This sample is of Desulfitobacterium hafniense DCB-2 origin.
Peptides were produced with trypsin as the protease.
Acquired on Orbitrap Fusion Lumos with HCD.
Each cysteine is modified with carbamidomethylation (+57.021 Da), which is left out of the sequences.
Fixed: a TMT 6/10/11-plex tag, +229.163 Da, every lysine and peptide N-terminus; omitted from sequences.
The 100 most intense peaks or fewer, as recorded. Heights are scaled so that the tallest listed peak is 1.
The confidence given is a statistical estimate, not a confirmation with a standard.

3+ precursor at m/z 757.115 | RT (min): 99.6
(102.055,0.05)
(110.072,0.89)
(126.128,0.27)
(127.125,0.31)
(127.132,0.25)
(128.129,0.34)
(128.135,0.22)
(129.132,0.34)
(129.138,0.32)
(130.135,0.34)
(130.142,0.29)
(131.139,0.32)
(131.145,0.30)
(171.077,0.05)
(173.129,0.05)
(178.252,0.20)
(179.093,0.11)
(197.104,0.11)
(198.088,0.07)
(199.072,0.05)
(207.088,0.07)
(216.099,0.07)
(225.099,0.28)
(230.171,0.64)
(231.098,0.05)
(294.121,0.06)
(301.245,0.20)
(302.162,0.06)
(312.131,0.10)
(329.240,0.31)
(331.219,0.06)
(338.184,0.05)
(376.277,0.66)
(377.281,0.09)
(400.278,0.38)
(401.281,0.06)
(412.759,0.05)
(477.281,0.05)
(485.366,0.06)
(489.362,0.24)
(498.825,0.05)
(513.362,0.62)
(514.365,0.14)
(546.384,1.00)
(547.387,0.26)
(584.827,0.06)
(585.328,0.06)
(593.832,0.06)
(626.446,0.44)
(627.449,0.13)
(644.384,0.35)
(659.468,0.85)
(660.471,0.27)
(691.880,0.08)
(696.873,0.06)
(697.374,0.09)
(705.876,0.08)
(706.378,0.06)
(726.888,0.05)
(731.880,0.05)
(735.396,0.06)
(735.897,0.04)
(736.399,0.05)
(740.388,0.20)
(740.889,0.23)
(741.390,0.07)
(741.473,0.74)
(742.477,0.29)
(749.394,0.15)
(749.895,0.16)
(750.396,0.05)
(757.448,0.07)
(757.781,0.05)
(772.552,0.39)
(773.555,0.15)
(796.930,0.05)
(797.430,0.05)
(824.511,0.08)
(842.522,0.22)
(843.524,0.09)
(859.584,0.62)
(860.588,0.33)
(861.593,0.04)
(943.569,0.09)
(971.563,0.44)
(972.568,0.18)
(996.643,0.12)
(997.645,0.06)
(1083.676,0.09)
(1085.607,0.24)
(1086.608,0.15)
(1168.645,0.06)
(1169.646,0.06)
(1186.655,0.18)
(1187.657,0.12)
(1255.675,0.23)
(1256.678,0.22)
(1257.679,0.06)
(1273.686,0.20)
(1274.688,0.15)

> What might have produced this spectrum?
VALIDTENTSHSILGIK
Confidence: 99%
Also possible: nothing close

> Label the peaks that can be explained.
376.277 (y(1)), 489.362 (y(2)), 546.384 (y(3)), 659.468 (y(4)), 772.552 (y(5)), 859.584 (y(6)), 996.643 (y(7)), 498.825 (y(7)^2), 1083.676 (y(8)), 329.240 (b(1)), 400.278 (b(2)), 513.362 (b(3)), 626.446 (b(4)), 741.473 (b(5)), 842.522 (b(6)), 971.563 (b(7)), 1085.607 (b(8)), 1186.655 (b(9)), 1273.686 (b(10)), 705.876 (b(11)^2), 749.394 (b(12)^2), 824.511 (b(6)-18), 1168.645 (b(9)-18), 1255.675 (b(10)-18), 696.873 (b(11)-18^2), 740.388 (b(12)-18^2), 796.930 (b(13)-18^2), 301.245 (a(1)), 485.366 (a(3)), 943.569 (a(7)), 197.104 (internal SH-28), 198.088 (internal NT-18), 207.088 (internal SH-18), 216.099 (internal NT), 225.099 (internal SH), 231.098 (internal TE), 294.121 (internal SHS-18), 312.131 (internal SHS), 338.184 (internal HSI), 102.055 (Imm-E), 110.072 (Imm-H), 230.171 (intact tag), 126.128 (reporter ion), 127.125 (reporter ion), 127.132 (reporter ion), 128.129 (reporter ion), 128.135 (reporter ion), 129.132 (reporter ion), 129.138 (reporter ion), 130.135 (reporter ion), 130.142 (reporter ion), 131.139 (reporter ion), 131.145 (reporter ion), 377.281 (y(1) isotope), 401.281 (b(2) isotope), 514.365 (b(3) isotope), 547.387 (y(3) isotope), 627.449 (b(4) isotope), 660.471 (y(4) isotope), 697.374 (b(11)-18^2 isotope), 706.378 (b(11)^2 isotope), 740.889 (b(12)-18^2 isotope), 741.390 (b(12)-18^2 2nd isotope), 742.477 (b(5) isotope), 749.895 (b(12)^2 isotope), 750.396 (b(12)^2 2nd isotope), 773.555 (y(5) isotope), 797.430 (b(13)-18^2 isotope), 843.524 (b(6) isotope), 860.588 (y(6) isotope), 861.593 (y(6) 2nd isotope), 972.568 (b(7) isotope), 997.645 (y(7) isotope), 1086.608 (b(8) isotope), 1169.646 (b(9)-18 isotope), 1187.657 (b(9) isotope), 1256.678 (b(10)-18 isotope), 1257.679 (b(10)-18 2nd isotope), 1274.688 (b(10) isotope)

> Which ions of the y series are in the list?
y1, y2, y3, y4, y5, y6, y7 and y8.

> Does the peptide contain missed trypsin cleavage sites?
No missed cleavages.